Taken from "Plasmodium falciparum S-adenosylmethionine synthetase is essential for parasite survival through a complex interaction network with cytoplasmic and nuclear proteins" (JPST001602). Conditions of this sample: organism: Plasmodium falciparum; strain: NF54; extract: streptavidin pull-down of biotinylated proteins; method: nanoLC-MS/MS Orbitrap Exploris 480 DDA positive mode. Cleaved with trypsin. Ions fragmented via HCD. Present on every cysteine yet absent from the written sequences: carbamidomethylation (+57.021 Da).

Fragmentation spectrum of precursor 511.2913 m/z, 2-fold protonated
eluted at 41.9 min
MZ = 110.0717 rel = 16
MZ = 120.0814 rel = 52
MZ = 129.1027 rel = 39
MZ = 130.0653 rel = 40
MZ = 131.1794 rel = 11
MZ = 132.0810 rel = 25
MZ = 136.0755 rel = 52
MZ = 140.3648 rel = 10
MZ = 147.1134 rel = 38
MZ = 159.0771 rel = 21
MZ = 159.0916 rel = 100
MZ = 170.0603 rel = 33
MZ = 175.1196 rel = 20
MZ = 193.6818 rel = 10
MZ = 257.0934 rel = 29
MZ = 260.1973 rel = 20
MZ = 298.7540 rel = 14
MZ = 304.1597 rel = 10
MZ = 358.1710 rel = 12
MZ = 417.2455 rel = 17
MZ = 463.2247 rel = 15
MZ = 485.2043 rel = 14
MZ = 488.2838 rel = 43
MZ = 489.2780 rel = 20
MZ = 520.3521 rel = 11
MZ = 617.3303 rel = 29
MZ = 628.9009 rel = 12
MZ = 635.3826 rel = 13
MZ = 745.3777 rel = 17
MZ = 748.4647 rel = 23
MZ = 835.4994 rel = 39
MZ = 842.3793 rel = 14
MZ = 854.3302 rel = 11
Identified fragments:
- 120.0814: F immonium
- 129.1027: y_1-H2O
- 147.1134: y_1
- 159.0916: W immonium
- 260.1973: y_2
- 463.2247: int. SLDF
- 520.3521: y_4
- 635.3826: y_5
- 748.4647: y_6
- 835.4994: y_7
Assignment: WSLDFLIK
Match confidence: 0.99
Not ruled out: none
Formula: C51H76N10O12
Intensity explained: 42%
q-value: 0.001
Neutral mass: 1020.568 Da
Order not fixed by the main ion series: F5-L6